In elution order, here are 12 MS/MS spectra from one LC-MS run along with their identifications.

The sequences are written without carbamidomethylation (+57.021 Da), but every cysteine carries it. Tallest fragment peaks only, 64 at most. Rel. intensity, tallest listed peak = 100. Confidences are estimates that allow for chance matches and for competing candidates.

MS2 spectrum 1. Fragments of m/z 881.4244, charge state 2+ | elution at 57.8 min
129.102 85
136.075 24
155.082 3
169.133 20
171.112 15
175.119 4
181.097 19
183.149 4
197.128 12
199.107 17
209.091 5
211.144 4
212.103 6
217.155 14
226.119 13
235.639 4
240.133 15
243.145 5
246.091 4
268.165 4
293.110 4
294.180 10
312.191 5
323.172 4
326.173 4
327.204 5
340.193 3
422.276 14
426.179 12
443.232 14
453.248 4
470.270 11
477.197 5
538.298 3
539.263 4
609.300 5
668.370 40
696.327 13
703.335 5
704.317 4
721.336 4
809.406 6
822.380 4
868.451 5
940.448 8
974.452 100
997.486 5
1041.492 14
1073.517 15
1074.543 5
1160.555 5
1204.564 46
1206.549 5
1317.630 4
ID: SDLNKYTMISSFNNK (highly likely, 90%)
Peak assignments: 129.102 (y1-18); 136.075 (Y immonium); 243.145 (y2-18); 609.300 (y5); 696.327 (y6); 703.335 (b6-18); 704.317 (b6-17); 721.336 (b6); 809.406 (y7); 822.380 (b7); 940.448 (y8); 1041.492 (y9); 1204.564 (y10)

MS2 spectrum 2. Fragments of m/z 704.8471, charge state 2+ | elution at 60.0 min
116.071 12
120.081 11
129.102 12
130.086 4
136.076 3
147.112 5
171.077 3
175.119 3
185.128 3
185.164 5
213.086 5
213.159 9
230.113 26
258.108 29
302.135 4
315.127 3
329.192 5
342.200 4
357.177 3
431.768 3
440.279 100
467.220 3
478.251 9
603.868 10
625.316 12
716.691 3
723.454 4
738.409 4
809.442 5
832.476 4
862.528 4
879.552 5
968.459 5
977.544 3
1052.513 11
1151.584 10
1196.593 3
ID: QEVNELSRYDR (highly likely, 90%)
Peak assignments: 136.076 (Y immonium); 175.119 (y1); 230.113 (a2); 258.108 (b2); 357.177 (b3); 1052.513 (y8); 1151.584 (y9)

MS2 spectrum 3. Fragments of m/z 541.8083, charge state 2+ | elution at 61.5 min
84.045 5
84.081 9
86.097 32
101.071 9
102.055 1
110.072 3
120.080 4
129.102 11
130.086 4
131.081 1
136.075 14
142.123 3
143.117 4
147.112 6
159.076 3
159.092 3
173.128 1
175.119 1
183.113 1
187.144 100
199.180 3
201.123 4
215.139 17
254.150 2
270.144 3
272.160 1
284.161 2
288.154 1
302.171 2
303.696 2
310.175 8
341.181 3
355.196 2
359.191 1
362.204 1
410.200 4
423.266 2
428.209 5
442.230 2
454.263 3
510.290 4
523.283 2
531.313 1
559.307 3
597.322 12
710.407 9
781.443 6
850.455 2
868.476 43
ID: TLSALSSLYK (almost certain, 99%)
Peak assignments: 84.081 (K-17 immonium); 86.097 (L/I immonium); 129.102 (y1-18); 130.086 (y1-17); 131.081 (internal SA-28); 136.075 (Y immonium); 147.112 (y1); 159.076 (internal SA); 173.128 (internal LS-28); 183.113 (internal LS-18); 187.144 (a2); 201.123 (internal LS); 215.139 (b2); 254.150 (internal LSA-18); 270.144 (internal LSS-18); 272.160 (internal LSA); 284.161 (b3-18); 288.154 (internal LSS); 302.171 (b3); 310.175 (y2); 355.196 (b4-18); 359.191 (internal SALS); 510.290 (y4); 597.322 (y5); 710.407 (y6); 781.443 (y7); 868.476 (y8)

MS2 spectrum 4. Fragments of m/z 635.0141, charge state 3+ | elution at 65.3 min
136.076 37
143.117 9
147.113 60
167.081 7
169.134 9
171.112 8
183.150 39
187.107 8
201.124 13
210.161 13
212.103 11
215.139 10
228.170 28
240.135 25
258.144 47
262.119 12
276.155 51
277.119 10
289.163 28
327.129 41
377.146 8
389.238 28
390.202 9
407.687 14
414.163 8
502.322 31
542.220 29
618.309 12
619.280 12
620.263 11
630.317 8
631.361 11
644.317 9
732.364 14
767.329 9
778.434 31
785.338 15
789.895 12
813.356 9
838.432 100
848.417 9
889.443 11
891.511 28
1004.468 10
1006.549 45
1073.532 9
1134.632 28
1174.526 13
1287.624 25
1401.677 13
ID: KVPNDSQKDLFELIEK (highly likely, 90%)
Peak assignments: 147.113 (y1); 210.161 (b2-18); 212.103 (internal PN); 228.170 (b2); 258.144 (y2-18); 276.155 (y2); 277.119 (internal FE); 327.129 (internal PND); 389.238 (y3); 390.202 (internal LFE); 414.163 (internal PNDS); 502.322 (y4); 542.220 (internal PNDSQ); 631.361 (y5); 778.434 (y6); 789.895 (y13(2+)); 838.432 (y14(2+)); 891.511 (y7); 1006.549 (y8); 1134.632 (y9); 1401.677 (b12)

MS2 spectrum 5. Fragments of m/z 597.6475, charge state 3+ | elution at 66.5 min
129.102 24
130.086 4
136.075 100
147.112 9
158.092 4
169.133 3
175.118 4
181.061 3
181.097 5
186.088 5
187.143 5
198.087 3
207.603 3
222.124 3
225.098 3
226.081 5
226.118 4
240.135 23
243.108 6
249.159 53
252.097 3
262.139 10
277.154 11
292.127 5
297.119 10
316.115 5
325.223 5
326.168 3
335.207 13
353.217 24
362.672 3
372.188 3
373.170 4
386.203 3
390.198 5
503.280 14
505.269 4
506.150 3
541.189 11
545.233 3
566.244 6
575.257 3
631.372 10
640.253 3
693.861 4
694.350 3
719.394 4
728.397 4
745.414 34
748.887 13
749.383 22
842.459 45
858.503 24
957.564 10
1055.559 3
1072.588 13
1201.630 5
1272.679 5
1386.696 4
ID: LYQNAEDVINKLQDK (almost certain, 99%)
Peak assignments: 129.102 (y1-18); 130.086 (y1-17); 136.075 (Y immonium); 147.112 (y1); 158.092 (internal NA-28); 186.088 (internal NA); 243.108 (internal QN); 249.159 (a2); 262.139 (y2); 277.154 (b2); 292.127 (internal YQ); 316.115 (internal AED); 372.188 (y3-18); 373.170 (y3-17); 390.198 (y3); 503.280 (y4); 631.372 (y5); 693.861 (y12(2+)); 728.397 (y6-17); 745.414 (y6); 748.887 (y13-18(2+)); 749.383 (y13-17(2+)); 858.503 (y7); 957.564 (y8); 1055.559 (y9-17); 1072.588 (y9); 1201.630 (y10); 1272.679 (y11); 1386.696 (y12)

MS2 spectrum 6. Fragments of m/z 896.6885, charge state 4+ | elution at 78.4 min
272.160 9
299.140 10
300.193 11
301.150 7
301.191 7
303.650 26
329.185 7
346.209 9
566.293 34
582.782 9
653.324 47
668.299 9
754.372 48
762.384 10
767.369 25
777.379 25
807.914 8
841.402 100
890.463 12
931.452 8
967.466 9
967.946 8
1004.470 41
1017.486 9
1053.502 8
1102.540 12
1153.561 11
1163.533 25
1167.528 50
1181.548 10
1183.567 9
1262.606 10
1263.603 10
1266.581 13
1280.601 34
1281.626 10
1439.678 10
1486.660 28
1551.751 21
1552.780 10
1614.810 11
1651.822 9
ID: SLVNPNHGTSSSVTGLVFDGKGYVYYSTSGYQAK (highly likely, 90%)
Peak assignments: 272.160 (internal TGL); 300.193 (b3); 301.150 (internal DGK); 329.185 (y3-17); 346.209 (y3); 566.293 (y5); 653.324 (y6); 754.372 (y7); 762.384 (b7); 841.402 (y8); 890.463 (b18-18(2+)); 967.466 (y17(2+)); 1004.470 (y9); 1153.561 (a12); 1163.533 (b12-18); 1167.528 (y10); 1181.548 (b12); 1262.606 (b13-18); 1263.603 (b13-17); 1266.581 (y11); 1280.601 (b13); 1281.626 (b25-18(2+)); 1486.660 (y13); 1551.751 (b16); 1614.810 (y14)

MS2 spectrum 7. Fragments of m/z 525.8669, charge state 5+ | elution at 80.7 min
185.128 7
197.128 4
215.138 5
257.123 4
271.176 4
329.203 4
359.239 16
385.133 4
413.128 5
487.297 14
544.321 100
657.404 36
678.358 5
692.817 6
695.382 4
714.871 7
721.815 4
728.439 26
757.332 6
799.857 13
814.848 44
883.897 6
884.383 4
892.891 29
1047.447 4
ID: ADGDLHVDSHHTVEDVGIALGQALR (highly likely, 90%)
Peak assignments: 185.128 (internal IA); 257.123 (internal GQA); 271.176 (y2-17); 329.203 (y6(2+)); 359.239 (y3); 487.297 (y4); 544.321 (y5); 657.404 (y6); 692.817 (b13(2+)); 728.439 (y7); 757.332 (b14(2+)); 814.848 (b15(2+)); 883.897 (b17-18(2+)); 892.891 (b17(2+)); 1047.447 (b10)

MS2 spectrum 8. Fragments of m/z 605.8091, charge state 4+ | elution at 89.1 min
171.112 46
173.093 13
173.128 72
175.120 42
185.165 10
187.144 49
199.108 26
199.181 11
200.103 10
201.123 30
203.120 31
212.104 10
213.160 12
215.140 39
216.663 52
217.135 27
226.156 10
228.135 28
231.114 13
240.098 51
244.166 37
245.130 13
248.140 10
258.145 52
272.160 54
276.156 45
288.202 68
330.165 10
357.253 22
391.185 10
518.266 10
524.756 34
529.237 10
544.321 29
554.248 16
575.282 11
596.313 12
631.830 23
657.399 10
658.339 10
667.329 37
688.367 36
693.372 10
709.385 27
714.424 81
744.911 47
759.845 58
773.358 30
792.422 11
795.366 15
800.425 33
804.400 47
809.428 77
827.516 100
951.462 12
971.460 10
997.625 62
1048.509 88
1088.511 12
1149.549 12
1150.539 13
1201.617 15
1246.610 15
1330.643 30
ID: EQLDKITAQFPTPFHLYDEK (highly likely, 90%)
Peak assignments: 240.098 (b2-18); 258.145 (y2-18); 276.156 (y2); 391.185 (y3); 524.756 (y8(2+)); 529.237 (internal HLYD); 554.248 (y4); 575.282 (y9(2+)); 596.313 (b5-18); 658.339 (internal PFHLY); 667.329 (y5); 693.372 (internal PTPFHL); 709.385 (b6-18); 773.358 (internal PFHLYD); 804.400 (y6); 951.462 (y7); 1048.509 (y8); 1149.549 (y9); 1246.610 (y10)
Probable second peptide in the scan: TLGIIGLGAIGAR (2+), giving 175.120 (y1); 215.140 (b2); 272.160 (b3); 544.321 (y6); 714.424 (y8); 827.516 (y9)

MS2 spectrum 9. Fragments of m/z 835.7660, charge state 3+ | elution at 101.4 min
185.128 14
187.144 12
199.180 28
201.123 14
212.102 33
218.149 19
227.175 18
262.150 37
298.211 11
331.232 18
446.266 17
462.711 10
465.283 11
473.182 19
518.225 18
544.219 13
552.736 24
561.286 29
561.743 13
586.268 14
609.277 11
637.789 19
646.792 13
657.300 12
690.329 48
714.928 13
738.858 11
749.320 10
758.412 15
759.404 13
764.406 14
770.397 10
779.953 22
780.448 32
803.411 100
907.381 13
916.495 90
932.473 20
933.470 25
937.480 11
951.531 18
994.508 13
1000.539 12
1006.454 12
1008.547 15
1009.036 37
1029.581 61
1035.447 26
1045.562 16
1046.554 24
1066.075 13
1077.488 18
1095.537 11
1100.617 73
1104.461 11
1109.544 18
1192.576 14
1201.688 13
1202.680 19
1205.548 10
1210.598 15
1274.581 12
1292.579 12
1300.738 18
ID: GLPNPHSSESAQSLALILEDDLAK (almost certain, 99%)
Peak assignments: 185.128 (internal LA); 199.180 (internal LI-28); 201.123 (y2-17); 212.102 (internal PN); 218.149 (y2); 227.175 (internal LI); 298.211 (internal LAL); 331.232 (y3); 561.286 (y5); 637.789 (b13-18(2+)); 646.792 (b13(2+)); 690.329 (y6); 738.858 (b15(2+)); 803.411 (y7); 916.495 (y8); 1006.454 (b10); 1029.581 (y9); 1077.488 (b11); 1100.617 (y10); 1205.548 (b12); 1274.581 (b13-18); 1292.579 (b13); 1300.738 (y12)

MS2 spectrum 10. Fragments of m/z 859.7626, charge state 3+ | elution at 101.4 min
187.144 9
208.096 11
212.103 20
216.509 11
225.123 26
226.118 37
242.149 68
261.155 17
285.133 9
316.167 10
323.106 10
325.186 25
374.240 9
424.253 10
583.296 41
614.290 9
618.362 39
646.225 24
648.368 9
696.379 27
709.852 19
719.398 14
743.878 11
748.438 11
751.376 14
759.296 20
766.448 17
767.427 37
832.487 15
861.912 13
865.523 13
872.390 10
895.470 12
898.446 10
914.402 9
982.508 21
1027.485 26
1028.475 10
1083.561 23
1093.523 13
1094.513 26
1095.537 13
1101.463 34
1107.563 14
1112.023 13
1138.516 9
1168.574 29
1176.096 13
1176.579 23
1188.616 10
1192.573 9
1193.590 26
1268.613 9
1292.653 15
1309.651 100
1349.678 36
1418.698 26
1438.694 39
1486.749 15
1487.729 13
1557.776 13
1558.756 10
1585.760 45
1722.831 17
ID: LQLNDASLHFEPETSQALGFGFR (almost certain, 99%)
Peak assignments: 225.123 (b2-17); 242.149 (b2); 285.133 (internal HF); 583.296 (y5); 696.379 (y6); 861.912 (y15(2+)); 895.470 (y8); 982.508 (y9); 1083.561 (y10); 1112.023 (y20(2+)); 1168.574 (y21(2+)); 1268.613 (b11); 1309.651 (y12); 1438.694 (y13); 1585.760 (y14); 1722.831 (y15)

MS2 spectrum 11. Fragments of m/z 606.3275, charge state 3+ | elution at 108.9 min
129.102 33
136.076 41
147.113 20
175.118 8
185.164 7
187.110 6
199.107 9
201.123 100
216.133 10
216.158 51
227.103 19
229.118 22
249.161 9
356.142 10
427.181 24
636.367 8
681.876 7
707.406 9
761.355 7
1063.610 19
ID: DLPEEAVLDKAIQTFK (highly likely, 90%)
Peak assignments: 129.102 (y1-18); 147.113 (y1); 199.107 (internal PE-28); 201.123 (a2); 227.103 (internal PE); 229.118 (b2); 356.142 (internal PEE); 427.181 (internal PEEA); 636.367 (y5); 681.876 (y12(2+)); 707.406 (y6); 1063.610 (y9)

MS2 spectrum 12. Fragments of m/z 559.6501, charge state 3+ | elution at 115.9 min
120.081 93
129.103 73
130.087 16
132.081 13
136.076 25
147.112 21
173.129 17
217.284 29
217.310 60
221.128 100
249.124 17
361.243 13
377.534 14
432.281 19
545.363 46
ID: TFNKWLDNLIATIK (highly likely, 90%)
Peak assignments: 120.081 (F immonium); 129.103 (y1-18); 130.087 (y1-17); 147.112 (y1); 221.128 (a2); 249.124 (b2); 361.243 (y3); 432.281 (y4); 545.363 (y5)

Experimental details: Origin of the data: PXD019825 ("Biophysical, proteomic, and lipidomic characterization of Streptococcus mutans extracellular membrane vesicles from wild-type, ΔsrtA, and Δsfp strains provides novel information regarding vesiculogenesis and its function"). The sample was prepared from Streptococcus mutans serotype C. Proteins were digested with trypsin. Instrument of acquisition: Q Exactive HF.